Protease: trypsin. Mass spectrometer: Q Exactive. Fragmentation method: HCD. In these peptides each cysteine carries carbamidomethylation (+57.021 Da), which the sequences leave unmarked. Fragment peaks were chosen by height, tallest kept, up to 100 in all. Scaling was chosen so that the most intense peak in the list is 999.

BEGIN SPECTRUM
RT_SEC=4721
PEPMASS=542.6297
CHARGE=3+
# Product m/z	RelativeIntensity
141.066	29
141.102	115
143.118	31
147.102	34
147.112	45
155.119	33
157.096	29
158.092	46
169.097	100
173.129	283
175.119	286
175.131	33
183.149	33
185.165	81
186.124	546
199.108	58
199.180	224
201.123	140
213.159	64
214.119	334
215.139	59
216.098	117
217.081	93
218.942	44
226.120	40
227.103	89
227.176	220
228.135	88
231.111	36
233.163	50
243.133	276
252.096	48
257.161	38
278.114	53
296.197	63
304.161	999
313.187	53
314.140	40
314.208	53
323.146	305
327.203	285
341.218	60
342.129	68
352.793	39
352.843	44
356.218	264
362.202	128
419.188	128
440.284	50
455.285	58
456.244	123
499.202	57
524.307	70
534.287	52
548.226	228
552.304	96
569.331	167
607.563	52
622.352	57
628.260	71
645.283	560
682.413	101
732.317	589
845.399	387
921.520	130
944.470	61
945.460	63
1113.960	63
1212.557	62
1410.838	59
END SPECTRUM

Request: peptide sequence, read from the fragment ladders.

Precursor at m/z 542.6297 and 3+, hence neutral mass 1624.867 Da.

y ladder, starting at 19.018 for water plus a proton, read from the C-terminus:
y1 175.119: +156.101 = R
y2 304.161: +129.042 = E
y3 419.188: +115.027 = D
y4 548.226: +129.038 = E
y5 645.283: +97.057 = P
y6 732.317: +87.034 = S
y7 845.399: +113.082 = L/I
y8 944.470: +99.071 = V
Step from the final y ion to the whole peptide (MH+): 681.40 = residues not identified by this step

The b ions, taken from the N-terminus, build up from a proton (1.007):
b2 214.119: +213.112 = a gap that fits G + R, or N + V (order open)
b3 327.203: +113.084 = L/I
b4 440.284: +113.081 = L/I
b5 569.331: +129.047 = E
b6 682.413: +113.082 = L/I

What the steps support is <213.112>LLELVLSPEDER; they leave the rest open. L is written for L/I.

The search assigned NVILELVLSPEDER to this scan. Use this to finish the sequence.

NV weighs 213.111, for the gap of 213.112.
The whole peptide comes to 1624.867 Da, against 1624.867 measured.

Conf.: firm
Fragment annotation: 175.119: y1+ | 304.161: y2+ | 419.188: y3+ | 548.226: y4+ | 645.283: y5+ | 323.146: y5++ | 732.317: y6+ | 845.399: y7+ | 944.470: y8+ | 214.119: b2+ | 327.203: b3+ | 440.284: b4+ | 569.331: b5+ | 682.413: b6+ | 158.092: y1-NH3+ | 628.260: y5-NH3+ | 314.140: y5-H2O++ | 552.304: b5-NH3+ | 186.124: a2+ | 173.129: internal-LS-CO | 185.165: internal-VI-CO | 199.108: internal-PE-CO | 199.180: internal-IL-CO | 201.123: internal-LS | 213.159: internal-VI | 215.139: internal-LE-CO | 227.103: internal-PE | 227.176: internal-IL | 243.133: internal-LE | 342.129: internal-PED | 356.218: internal-ILE | 455.285: internal-VILE